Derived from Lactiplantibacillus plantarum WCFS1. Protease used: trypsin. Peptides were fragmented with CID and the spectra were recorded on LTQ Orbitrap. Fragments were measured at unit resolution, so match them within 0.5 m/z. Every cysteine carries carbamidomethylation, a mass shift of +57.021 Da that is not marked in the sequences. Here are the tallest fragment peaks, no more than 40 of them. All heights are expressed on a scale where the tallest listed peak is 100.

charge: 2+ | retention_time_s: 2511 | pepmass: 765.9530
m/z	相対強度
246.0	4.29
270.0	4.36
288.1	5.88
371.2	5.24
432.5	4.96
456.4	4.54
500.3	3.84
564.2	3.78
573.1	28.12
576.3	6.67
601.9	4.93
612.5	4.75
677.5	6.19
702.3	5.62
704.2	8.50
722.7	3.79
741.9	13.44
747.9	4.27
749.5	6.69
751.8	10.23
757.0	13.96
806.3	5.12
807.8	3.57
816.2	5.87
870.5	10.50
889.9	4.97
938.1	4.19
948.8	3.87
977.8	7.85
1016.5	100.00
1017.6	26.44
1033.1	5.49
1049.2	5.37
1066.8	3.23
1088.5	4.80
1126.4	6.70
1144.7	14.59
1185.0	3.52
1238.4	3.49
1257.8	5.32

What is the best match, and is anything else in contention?
- SSIVKPLEAFLAGAK, probability 99%

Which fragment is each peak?
677.5 [y7], 806.3 [y8], 1016.5 [y10], 1144.7 [y11], 573.1 [y11++], 722.7 [y14++], 288.1 [b3], 612.5 [b6], 270.0 [b3-H2O], 757.0 [precursor-H2O++], 1017.6 [y10 M+1]

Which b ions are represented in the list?
b3 and b6.

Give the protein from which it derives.
Serine-type D-Ala-D-Ala carboxypeptidase (dacB, F9UMJ2), residues 91 to 105.